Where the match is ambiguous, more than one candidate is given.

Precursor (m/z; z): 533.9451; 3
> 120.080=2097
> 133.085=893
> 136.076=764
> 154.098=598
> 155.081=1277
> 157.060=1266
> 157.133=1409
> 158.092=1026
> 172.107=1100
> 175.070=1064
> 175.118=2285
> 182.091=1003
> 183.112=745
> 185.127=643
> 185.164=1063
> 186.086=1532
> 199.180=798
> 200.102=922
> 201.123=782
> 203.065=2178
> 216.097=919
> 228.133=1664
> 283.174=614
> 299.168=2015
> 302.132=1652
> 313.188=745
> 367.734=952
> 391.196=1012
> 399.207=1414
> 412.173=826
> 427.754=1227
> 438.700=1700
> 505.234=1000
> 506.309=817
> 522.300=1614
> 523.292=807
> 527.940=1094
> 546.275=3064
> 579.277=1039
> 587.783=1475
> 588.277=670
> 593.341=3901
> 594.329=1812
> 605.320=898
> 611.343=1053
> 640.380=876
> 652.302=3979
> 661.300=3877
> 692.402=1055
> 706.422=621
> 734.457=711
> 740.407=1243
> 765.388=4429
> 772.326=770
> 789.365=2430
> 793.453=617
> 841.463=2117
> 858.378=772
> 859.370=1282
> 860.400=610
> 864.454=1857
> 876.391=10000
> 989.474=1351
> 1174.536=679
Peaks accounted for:
* 175.12 = y1
* 399.21 = y3
* 546.28 = y4
* 661.30 = y5
* 789.37 = y6
* 876.39 = y7
* 438.70 = y7^2+
* 989.47 = y8
* 587.78 = y10^2+
* 200.10 = b2
* 313.19 = b3
* 611.34 = b6
* 158.09 = y1-NH3
* 772.33 = y6-NH3
* 858.38 = y7-H2O
* 859.37 = y7-NH3
* 182.09 = b2-H2O
* 522.30 = b5-H2O
* 523.29 = b5-NH3
* 593.34 = b6-H2O
* 594.33 = b6-NH3
* 706.42 = b7-H2O
* 793.45 = b8-H2O
* 172.11 = a2
* 527.94 = prec-H2O^3+
* 157.13 = internal-AL-CO
* 183.11 = internal-IS-H2O
* 185.13 = internal-AL
* 186.09 = internal-NA
* 201.12 = internal-IS
* 216.10 = internal-SQ
* 228.13 = internal-IN
* 299.17 = internal-INA
* 120.08 = immonium F
Candidates, best first:
1. QALINAISQDFSHR	confident, 99%
Chemical formula: C69H110N22O22; Share of listed intensity explained: 61%; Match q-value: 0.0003

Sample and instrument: Cleaved with trypsin. The peptide ions were fragmented by HCD; the mass spectrometer was Orbitrap Exploris 480.